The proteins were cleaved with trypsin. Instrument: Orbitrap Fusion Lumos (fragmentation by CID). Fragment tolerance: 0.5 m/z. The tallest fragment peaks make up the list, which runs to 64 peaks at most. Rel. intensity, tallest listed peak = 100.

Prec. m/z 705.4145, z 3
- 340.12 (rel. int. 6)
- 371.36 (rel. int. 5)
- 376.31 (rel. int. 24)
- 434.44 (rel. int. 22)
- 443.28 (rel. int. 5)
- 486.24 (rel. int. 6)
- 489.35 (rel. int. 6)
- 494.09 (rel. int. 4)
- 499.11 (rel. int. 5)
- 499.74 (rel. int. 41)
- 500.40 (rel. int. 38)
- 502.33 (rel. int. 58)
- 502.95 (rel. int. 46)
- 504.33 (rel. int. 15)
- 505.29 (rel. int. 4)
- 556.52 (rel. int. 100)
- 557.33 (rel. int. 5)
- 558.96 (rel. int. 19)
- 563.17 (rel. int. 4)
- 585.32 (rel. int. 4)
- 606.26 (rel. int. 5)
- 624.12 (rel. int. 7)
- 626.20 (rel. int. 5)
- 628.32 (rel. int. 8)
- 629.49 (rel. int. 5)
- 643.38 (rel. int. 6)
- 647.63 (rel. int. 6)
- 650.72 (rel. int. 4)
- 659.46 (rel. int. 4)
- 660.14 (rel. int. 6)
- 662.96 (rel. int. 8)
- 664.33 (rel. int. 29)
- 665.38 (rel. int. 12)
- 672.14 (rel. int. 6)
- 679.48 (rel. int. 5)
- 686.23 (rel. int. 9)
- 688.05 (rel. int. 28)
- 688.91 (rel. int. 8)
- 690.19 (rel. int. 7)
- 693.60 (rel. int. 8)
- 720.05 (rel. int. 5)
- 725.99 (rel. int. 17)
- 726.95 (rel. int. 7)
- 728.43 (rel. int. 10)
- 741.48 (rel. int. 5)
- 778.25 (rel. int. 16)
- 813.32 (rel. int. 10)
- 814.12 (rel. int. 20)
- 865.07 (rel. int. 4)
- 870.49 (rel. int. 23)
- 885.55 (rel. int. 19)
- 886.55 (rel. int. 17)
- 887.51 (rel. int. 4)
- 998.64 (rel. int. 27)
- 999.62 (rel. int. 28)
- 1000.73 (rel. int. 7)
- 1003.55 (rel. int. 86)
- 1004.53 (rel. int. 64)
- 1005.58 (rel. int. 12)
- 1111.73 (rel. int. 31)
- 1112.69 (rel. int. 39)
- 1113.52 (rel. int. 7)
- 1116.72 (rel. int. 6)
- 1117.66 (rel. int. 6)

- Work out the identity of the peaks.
  y1: 376.31
y2: 504.33
y3: 664.33
y6: 1003.55
y6^2+: 502.33
y7: 1116.72
y7^2+: 558.96
b4: 628.32
b5: 741.48
b7: 885.55
b7^2+: 443.28
b8: 998.64
b8^2+: 499.74
b9: 1111.73
b9^2+: 556.52
b12^2+: 725.99
b7-18^2+: 434.44
y2 M+1: 505.29
y3 M+1: 665.38
y6 M+1: 1004.53

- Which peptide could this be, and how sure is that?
  (tmt)-GIDLLSGIIPELC(cam)QK(tmt)
Estimated probability: 99%

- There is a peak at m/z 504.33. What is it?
  m/z 504.33 is due to y2, that is, the last 2 residues (QK), charge 1+.

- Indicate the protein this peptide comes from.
  Phosphatidylinositol N-acetylglucosaminyltransferase subunit A (PIGA, P37287), residues 239 to 253.

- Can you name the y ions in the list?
  y1, y2, y3, y6 and y7.

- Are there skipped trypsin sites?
  There are none.